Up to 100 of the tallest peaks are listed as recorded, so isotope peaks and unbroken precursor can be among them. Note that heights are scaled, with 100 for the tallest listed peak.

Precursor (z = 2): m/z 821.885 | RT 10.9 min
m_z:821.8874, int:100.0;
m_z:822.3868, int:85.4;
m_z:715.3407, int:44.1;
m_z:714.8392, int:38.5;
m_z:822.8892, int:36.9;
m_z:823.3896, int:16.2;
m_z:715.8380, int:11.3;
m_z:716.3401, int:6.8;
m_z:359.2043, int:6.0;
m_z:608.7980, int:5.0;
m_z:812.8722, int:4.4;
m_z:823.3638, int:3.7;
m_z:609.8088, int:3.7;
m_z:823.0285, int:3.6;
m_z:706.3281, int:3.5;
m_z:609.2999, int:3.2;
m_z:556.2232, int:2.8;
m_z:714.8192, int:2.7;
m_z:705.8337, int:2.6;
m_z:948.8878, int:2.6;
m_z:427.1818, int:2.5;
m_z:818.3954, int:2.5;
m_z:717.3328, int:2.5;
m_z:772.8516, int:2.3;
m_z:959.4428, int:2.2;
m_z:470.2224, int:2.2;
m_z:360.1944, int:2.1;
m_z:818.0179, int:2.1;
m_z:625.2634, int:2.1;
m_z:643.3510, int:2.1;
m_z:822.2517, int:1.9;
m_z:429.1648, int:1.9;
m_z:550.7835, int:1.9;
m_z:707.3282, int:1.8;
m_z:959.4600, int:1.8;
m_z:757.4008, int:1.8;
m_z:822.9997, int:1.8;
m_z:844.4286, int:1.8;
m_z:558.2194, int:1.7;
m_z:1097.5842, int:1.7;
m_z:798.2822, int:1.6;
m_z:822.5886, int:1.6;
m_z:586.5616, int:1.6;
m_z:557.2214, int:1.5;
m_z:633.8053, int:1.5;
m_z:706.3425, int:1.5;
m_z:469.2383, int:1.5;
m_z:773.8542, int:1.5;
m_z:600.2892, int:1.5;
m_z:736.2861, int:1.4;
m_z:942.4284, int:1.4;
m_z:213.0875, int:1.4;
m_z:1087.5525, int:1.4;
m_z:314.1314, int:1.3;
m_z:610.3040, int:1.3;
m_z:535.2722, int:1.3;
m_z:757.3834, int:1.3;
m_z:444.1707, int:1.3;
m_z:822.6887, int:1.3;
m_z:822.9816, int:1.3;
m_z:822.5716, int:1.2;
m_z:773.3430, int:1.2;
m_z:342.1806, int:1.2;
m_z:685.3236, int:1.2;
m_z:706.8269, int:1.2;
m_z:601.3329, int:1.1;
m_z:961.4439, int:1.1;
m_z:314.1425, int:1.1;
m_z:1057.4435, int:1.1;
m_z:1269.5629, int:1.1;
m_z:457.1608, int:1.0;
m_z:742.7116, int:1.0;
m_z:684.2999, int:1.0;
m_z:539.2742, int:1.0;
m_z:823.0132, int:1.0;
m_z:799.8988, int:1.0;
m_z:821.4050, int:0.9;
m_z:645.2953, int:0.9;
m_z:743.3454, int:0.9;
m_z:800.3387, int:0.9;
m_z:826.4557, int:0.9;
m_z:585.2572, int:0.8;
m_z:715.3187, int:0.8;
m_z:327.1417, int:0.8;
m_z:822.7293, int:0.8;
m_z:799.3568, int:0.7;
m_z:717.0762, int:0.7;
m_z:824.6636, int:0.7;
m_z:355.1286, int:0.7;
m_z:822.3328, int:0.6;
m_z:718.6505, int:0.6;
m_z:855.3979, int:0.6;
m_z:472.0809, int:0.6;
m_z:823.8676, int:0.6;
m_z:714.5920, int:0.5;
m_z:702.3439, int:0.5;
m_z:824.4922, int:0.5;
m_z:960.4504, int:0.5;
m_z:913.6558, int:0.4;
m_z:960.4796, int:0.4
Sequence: VDPDEKDSNGNLPSR
Match confidence: 99%
Mods: none
Elemental formula: C66H107N21O28
Theoretical neutral mass: 1641.7594 Da
Bond coverage: 9 of 14
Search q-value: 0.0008
Observed mass: 1641.755 Da
Termini: one end was not made by the enzyme
Order not shown by the fragments: V1-D2, P3-D4, N11-L12, P13-R15
Labelled peaks: [(213.0875, "internal-DP"), (342.1806, "y(3)-NH3"), (359.2043, "y(3)"), (427.1818, "b(4)"), (470.2224, "internal-PDEK"), (535.2722, "y(10)-H2O++"), (556.2232, "b(5)"), (557.2214, "b(5) iso1"), (600.2892, "y(11)-NH3++"), (608.7980, "y(11)++"), (609.2999, "y(11)++ iso1"), (643.3510, "y(6)"), (705.8337, "y(13)-H2O++"), (706.3281, "y(13)-NH3++"), (706.8269, "y(13)-NH3++ iso1"), (707.3282, "y(13)-NH3++ iso2"), (714.8392, "y(13)++"), (715.3407, "y(13)++ iso1"), (715.8380, "y(13)++ iso2"), (716.3401, "y(13)++ iso3"), (757.4008, "y(7)"), (799.3568, "b(7)"), (812.8722, "precursor-H2O++"), (821.8874, "precursor++"), (822.3868, "precursor++ iso1"), (844.4286, "y(8)"), (942.4284, "y(9)-NH3"), (959.4600, "y(9)"), (1057.4435, "b(10)"), (1087.5525, "y(10)")]

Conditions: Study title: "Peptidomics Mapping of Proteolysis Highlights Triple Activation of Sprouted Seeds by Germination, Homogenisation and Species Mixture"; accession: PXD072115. The instrument used was timsTOF Pro.